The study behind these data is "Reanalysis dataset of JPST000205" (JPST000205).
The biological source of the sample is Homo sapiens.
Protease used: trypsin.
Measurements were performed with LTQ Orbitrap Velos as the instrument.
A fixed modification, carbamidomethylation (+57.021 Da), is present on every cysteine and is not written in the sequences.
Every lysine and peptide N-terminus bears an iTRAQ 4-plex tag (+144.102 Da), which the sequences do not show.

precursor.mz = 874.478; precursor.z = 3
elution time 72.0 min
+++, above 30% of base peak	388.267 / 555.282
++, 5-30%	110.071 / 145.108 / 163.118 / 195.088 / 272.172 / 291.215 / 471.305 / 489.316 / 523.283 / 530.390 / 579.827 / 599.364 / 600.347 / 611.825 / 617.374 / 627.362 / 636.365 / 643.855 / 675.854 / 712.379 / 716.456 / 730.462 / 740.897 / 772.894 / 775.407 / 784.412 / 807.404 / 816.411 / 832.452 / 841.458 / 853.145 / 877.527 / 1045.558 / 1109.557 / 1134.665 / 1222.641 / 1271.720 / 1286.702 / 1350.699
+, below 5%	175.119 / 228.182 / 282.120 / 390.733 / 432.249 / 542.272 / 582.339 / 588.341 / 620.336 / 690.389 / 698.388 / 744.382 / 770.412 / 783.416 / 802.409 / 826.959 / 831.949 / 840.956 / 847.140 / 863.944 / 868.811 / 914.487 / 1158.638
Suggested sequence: LKGEM(ox)MDLQHGSLFLQTPK (85%); else LKGEMM(ox)DLQHGSLFLQTPK (15%)
Mods: oxidation on M5
Molecular formula: C108[13C]9H193N28[15N]3O32S2
Matched intensity: 73%
Bond coverage: 15 of 18
Protein match: L-lactate dehydrogenase B chain (LDHB, P07195)
Residues: 59-77
Order taken from the database: L1-K2, G3-E4, M6-D7
Marked peaks under the best match: 110.07 Imm-H; 145.11 whole tag; 195.09 HG internal; 282.12 HGS internal; 291.22 y1+; 388.27 y2+; 432.25 b5++; 471.31 y3-H2O+; 489.32 y3+; 530.39 b2+; 555.28 b7++; 599.36 y4-H2O+; 600.35 y4-NH3+; 611.83 b8++; 617.37 y4+; 627.36 y10-H2O++; 636.37 y10++; 675.85 b9++; 716.46 b4+; 730.46 y5+; 744.38 b10++; 772.89 b11++; 807.40 b12-H2O++; 816.41 b12++; 853.15 p-CH4SO+++; 863.94 b13-H2O++; 877.53 y6+; 1045.56 b7-CH4SO+; 1109.56 b7+; 1134.67 y9+; 1158.64 b8-CH4SO+; 1222.64 b8+; 1271.72 y10+; 1286.70 b9-CH4SO+; 1350.70 b9+